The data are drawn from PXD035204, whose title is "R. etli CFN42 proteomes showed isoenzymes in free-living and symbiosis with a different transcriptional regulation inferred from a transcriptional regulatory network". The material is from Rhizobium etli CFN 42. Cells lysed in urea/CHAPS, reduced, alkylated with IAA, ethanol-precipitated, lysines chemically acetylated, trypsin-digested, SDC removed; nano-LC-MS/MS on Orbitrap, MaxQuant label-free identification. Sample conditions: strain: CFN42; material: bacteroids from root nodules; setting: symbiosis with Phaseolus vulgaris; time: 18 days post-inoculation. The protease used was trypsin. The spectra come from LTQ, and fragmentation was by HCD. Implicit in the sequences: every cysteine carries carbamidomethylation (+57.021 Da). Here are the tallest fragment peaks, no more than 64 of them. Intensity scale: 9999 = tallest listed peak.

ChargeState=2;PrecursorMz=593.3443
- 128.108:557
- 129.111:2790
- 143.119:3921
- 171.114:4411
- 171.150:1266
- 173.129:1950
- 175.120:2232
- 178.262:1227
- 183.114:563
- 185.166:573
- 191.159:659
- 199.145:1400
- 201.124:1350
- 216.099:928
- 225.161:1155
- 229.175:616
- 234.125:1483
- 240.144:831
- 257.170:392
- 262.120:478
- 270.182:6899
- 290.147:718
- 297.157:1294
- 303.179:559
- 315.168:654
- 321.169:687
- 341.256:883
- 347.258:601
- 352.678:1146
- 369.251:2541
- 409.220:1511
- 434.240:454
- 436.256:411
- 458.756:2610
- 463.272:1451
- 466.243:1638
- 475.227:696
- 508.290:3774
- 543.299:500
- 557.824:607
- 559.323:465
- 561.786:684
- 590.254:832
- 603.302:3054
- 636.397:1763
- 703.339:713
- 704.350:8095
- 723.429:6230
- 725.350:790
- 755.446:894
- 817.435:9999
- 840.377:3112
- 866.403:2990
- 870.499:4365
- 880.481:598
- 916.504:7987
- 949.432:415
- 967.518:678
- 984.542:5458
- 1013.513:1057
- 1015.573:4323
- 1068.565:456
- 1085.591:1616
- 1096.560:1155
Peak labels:
y1 +R	175.120
y2 +Q	303.179
y3 +Y	466.243
y4 +H	603.302
y5 +T	704.350
y5++	352.678
y6 +I	817.435
y6++	409.220
y7 +V	916.504
y7++	458.756
y8 +V	1015.573
y8++	508.290
y9++ +V	557.824
b2 +AV	171.114
b3 +V	270.182
b4 +V	369.251
a2	143.119
a4	341.256
int(VV-CO)	171.150
int(VV)	199.145
Best candidate: AVVVITHYQR
Assignment confidence: 99%
Alternative assignments: none
Formula: C54H88N16O14 | Monoisotopic mass: 1184.6666 Da | Mass error: +6.3 ppm | Bond coverage: 9 of 9 | Neutral mass: 1184.674 Da | Residues the ladder does not order: none